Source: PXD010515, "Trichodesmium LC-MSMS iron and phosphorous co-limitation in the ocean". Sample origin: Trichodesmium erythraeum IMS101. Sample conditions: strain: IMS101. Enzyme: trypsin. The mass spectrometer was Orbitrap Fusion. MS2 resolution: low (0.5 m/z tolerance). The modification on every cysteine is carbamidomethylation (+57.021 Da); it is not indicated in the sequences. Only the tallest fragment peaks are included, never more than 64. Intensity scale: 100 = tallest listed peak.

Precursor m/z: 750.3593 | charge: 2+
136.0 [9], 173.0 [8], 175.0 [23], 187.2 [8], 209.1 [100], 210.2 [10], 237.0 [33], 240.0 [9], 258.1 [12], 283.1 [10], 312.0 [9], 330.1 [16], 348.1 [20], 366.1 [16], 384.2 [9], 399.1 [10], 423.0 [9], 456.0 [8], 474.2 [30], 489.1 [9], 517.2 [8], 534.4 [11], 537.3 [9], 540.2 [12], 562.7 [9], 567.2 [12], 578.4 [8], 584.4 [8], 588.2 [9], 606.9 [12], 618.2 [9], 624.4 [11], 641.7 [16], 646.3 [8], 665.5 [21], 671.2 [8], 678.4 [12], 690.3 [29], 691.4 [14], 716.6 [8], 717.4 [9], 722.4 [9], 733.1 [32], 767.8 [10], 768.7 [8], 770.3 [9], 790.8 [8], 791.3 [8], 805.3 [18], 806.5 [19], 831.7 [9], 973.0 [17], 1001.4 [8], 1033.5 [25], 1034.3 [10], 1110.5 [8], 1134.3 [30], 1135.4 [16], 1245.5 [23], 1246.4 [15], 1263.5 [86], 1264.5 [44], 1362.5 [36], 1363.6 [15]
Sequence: HVETVEDTDWLR - confident, 99%
PTMs: none | Molecular formula: C65H98N18O23 | Calculated monoisotopic mass: 1498.7052 Da | Bond coverage: 9 of 11 | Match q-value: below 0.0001 | Protein match: Uncharacterized protein (Tery_5011, Q10V01) | Location: 202-213 | Neutral mass: 1498.704 Da
Annotation: 209.1 is a(2), 1263.5 is y(10), 1264.5 is y(10) isotope, 1362.5 is y(11), 237.0 is b(2), 1134.3 is y(9), 474.2 is y(3), 690.3 is y(5), 1033.5 is y(8), 175.0 is y(1), 1245.5 is y(10)-H2O, 348.1 is b(3)-H2O, 805.3 is y(6), 1135.4 is y(9) isotope, 366.1 is b(3), 1246.4 is y(10)-H2O isotope, 1363.6 is y(11) isotope, 691.4 is y(5) isotope, 606.9 is b(10)++, 1034.3 is y(8) isotope, 517.2 is y(8)++